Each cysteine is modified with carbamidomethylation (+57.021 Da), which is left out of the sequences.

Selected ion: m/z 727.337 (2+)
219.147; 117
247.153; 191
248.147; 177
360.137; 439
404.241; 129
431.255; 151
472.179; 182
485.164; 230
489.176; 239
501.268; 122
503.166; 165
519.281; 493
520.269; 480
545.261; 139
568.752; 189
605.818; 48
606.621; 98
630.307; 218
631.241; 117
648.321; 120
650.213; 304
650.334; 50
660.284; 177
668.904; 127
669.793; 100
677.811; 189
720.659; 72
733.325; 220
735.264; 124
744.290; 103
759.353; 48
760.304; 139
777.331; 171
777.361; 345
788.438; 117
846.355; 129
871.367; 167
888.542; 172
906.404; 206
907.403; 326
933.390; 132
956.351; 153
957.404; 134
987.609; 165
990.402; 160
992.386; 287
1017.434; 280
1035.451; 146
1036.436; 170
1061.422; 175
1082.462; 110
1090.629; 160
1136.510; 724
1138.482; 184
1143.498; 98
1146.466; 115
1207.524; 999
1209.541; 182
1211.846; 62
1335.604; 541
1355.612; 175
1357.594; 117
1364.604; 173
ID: VFATEEEEDKEK (99%)
PTMs: none
Elemental formula: C62H96N14O26
Calculated mass: 1452.6620 Da
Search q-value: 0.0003
Protein: Hydrocephalus-inducing protein (Hydin, Q80W93)
Protein positions: 381-392
Residues whose order the peaks leave open: D9-K12
Identified fragments:
- 219.147: a(2)
- 501.268: y(4)-H2O
- 503.166: internal EEED
- 519.281: y(4)
- 568.752: y(9)++
- 630.307: y(5)-H2O
- 648.321: y(5)
- 677.811: y(11)++
- 759.353: y(6)-H2O
- 777.361: y(6)
- 906.404: y(7)
- 1017.434: y(8)-H2O
- 1035.451: y(8)
- 1136.510: y(9)
- 1207.524: y(10)

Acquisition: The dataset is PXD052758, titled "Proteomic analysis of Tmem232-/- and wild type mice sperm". Organism of origin: Mus musculus. Sample conditions: material: sperm from caudal epididymis; time: 8 weeks old; multiplexed genotypes: Tmem232 knockout and wild type. Protein cleavage by trypsin. Mass spectrometer used: timsTOF Pro. Processing: isotope clusters collapsed and converted to charge 1; other peaks left as measured.